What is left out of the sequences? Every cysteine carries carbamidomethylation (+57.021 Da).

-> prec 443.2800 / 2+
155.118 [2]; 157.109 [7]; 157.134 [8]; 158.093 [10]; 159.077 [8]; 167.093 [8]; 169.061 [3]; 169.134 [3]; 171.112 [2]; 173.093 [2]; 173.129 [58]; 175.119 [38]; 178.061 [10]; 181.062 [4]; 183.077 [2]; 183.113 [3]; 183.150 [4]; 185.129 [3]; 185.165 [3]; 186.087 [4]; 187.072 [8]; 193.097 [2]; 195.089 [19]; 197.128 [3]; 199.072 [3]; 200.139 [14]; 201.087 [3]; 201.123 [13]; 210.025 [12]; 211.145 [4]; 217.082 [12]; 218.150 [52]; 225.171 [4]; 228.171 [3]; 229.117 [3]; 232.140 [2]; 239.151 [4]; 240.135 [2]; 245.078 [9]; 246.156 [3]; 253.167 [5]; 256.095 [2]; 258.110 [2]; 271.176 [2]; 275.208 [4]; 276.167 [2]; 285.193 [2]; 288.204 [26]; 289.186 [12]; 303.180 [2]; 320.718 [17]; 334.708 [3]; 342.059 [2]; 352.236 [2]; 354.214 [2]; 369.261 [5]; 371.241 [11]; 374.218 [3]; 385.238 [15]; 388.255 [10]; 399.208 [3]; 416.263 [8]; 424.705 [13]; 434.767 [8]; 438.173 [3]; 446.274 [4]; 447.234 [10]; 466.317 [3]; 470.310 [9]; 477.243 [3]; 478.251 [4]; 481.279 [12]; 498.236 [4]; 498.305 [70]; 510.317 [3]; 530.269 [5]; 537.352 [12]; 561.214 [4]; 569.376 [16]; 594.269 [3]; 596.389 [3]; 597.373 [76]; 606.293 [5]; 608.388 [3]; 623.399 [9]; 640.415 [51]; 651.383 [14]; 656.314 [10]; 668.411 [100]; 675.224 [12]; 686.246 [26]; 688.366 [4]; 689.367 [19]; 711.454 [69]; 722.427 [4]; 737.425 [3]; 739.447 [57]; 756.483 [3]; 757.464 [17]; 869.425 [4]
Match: RLVEVAAK, probability 0.99
Molecular formula: C39H72N12O11 | Theoretical neutral mass: 884.5444 Da | Error: +1.2 ppm | Cleavages seen: 5 of 7 | Source protein: 4-hydroxy-3-methylbut-2-enyl diphosphate reductase (ispH, Q5LNJ7) | Protein's organism: Ruegeria pomeroyi | Observed mass: 884.545 Da | Order not shown by the fragments: R1-V3
Interpreted peaks: {"b6": 668.411, "b5": 597.373, "b4": 498.305, "a7": 711.454, "b7": 739.447, "y2": 218.150, "a6": 640.415, "a5": 569.376, "b6-17": 651.383, "y2-18": 200.139, "y2-17": 201.123, "y3": 289.186, "b4-17": 481.279, "y4": 388.255, "a4": 470.310, "parent-17^2": 434.767, "b3": 369.261, "b2-17": 253.167, "b7-17": 722.427, "int VE": 229.117, "b6^2": 334.708, "b3-17": 352.236, "y3-18": 271.176, "int VA": 171.112}
Another precursor seems to contribute: VRPLAAEM(ox)GNTR (3+), giving y1 175.119, y2 276.167, y4 447.234, b4 466.317, b5 537.352, y5 594.269, b6 608.388

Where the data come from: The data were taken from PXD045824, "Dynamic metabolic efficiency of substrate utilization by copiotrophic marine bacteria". Organisms in this study: Alteromonas macleodii and Ruegeria pomeroyi DSS-3. Sample details: strain: DSS-3; material: cells; medium: acetate. Cleaved with trypsin. The data come from Orbitrap Fusion.